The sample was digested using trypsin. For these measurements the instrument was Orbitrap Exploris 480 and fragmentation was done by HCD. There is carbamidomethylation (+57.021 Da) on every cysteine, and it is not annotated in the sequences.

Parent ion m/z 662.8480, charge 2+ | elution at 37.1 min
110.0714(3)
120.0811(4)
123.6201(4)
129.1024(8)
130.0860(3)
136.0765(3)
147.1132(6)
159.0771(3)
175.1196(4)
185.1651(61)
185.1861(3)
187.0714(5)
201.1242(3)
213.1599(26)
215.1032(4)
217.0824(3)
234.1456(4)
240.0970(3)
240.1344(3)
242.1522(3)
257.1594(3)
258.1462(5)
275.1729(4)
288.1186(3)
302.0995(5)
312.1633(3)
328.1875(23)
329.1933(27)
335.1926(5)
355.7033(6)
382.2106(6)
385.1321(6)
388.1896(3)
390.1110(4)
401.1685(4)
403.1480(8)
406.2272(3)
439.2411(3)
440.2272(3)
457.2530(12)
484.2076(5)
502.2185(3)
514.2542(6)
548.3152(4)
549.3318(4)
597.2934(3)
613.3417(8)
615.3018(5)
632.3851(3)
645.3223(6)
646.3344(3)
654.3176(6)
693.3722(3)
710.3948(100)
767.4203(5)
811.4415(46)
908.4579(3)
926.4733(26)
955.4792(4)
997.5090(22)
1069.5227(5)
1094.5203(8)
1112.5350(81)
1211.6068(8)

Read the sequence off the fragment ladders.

For the precursor at m/z 662.8480 in charge state 2+, the neutral mass is 1323.681 Da.

y series, C-terminal end first, starting from the mass of water plus a proton (19.018):
y1 175.1196: +156.1018 = R
y3 329.1933: +154.0737 = possibly G + P (order not shown)
y4 457.2530: +128.0597 = Q
y? 613.3417: +156.0887 = possibly R, or G + V (order not shown)
y? 710.3948: +97.0531 = P
y? 811.4415: +101.0467 = T
y? 926.4733: +115.0318 = D
y? 997.5090: +71.0357 = A
y? 1112.5350: +115.0260 = D
y? 1211.6068: +99.0718 = V
From the final y ion to the whole peptide (MH+): 113.08 = L/I

b series | from N-terminus | start H+ (1.007):
b2 213.1599: +212.1526 = possibly L/I + V (order not shown)
b3 328.1875: +115.0276 = D
b? 514.2542: +186.0667 = possibly W, or A + D, or E + G (order not shown)
b? 615.3018: +101.0476 = T

Reading, N- to C-terminus: LVDADTP<156.0887>Q<154.0737>R (unresolved stretches are given as masses). Each L may be isoleucine.

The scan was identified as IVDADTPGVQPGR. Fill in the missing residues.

GV weighs 156.090, for the gap of 156.0887.
PG weighs 154.074, for the gap of 154.0737.
Whole peptide: calculated 1323.678 Da, measured 1323.681.

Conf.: 99%
Peak annotations:
159.0771 int(DA-CO)
175.1196 y1+
185.1651 a2+
187.0714 int(DA)
213.1599 b2+
215.1032 int(VD)
217.0824 int(DT)
288.1186 int(ADT)
302.0995 int(DAD)
312.1633 y3-NH3+
328.1875 b3+
329.1933 y3+
355.7033 y7++
382.2106 int(PGVQ)
401.1685 int(VDAD)
403.1480 int(DADT)
406.2272 y8++
439.2411 y4-H2O+
440.2272 y4-NH3+
457.2530 y4+
514.2542 b5+
597.2934 b6-H2O+
613.3417 y6+
615.3018 b6+
693.3722 y7-NH3+
710.3948 y7+
811.4415 y8+
908.4579 y9-H2O+
926.4733 y9+
997.5090 y10+
1094.5203 y11-H2O+
1112.5350 y11+
1211.6068 y12+